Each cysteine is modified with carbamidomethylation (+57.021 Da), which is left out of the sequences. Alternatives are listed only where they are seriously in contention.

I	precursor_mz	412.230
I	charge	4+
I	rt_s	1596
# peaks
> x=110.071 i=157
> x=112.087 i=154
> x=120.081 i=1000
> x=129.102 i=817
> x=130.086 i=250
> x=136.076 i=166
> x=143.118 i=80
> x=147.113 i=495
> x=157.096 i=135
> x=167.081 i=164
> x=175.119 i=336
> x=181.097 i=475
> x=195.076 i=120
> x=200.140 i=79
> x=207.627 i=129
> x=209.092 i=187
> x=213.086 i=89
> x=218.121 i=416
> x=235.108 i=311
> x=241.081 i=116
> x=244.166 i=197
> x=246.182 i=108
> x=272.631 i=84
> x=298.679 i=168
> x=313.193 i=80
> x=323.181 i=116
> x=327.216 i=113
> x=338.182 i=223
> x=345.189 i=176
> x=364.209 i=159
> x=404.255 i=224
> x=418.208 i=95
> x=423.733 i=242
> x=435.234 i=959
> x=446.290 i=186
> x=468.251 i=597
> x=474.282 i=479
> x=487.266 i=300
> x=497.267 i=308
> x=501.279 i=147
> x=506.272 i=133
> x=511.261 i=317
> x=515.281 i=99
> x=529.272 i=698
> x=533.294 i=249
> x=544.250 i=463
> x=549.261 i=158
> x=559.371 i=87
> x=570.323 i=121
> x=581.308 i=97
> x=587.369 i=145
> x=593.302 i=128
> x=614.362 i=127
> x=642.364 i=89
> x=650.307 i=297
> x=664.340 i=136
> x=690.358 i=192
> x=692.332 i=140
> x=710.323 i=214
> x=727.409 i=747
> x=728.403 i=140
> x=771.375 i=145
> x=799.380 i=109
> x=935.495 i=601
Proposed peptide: SRTPSLPT[-18.0106]PPTREPK, 40%
Measured neutral mass: 1644.891 Da
Peak identities: 112.087 = immonium R-NH3, 129.102 = y1-H2O+, 130.086 = y1-NH3+, 147.113 = y1+, 244.166 = y2+, 345.189 = b3+, 364.209 = y6++, 468.251 = b13+++, 501.279 = a5+, 511.261 = b5-H2O+, 529.272 = b5+, 581.308 = int. PPTRE, 727.409 = y6+

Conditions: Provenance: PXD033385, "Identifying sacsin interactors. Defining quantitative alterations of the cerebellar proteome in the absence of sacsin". The study's record names Homo sapiens and Mus musculus. Recorded for this sample: strain: C57BL/6; material: cerebellum; genotype: Sacs knockout; extract: whole tissue lysate (8 M urea); method: Orbitrap Exploris 480. Digestion protease: trypsin. The peptide ions were fragmented by HCD.